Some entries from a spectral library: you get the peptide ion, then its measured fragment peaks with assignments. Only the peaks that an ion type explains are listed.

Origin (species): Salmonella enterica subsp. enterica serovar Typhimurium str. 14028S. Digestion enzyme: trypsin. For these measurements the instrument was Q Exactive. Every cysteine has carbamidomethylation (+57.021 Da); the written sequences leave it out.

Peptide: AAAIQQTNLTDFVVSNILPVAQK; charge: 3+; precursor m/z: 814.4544
  169.133 : 10% "PV-CO internal"
  197.129 : 5% "PV internal"
  214.119 : 19% "b3+"
  247.145 : 6% "FV internal"
  268.166 : 8% "PVA internal"
  275.171 : 7% "y2+"
  299.207 : 9% "a4+"
  315.165 : 8% "SNI internal"
  327.202 : 6% "b4+"
  346.209 : 16% "y3+"
  396.226 : 7% "PVAQ internal"
  455.262 : 7% "b5+"
  542.331 : 100% "y5+"
  583.321 : 7% "b6+"
  655.414 : 58% "y6+"
  768.497 : 15% "y7+"
  882.540 : 28% "y8+"
  911.496 : 17% "b9+"
  969.575 : 68% "y9+"
  1068.639 : 44% "y10+"
  1109.562 : 10% "b11-H2O+"
  1127.567 : 60% "b11+"
  1274.640 : 17% "b12+"
Estimated probability: 0.99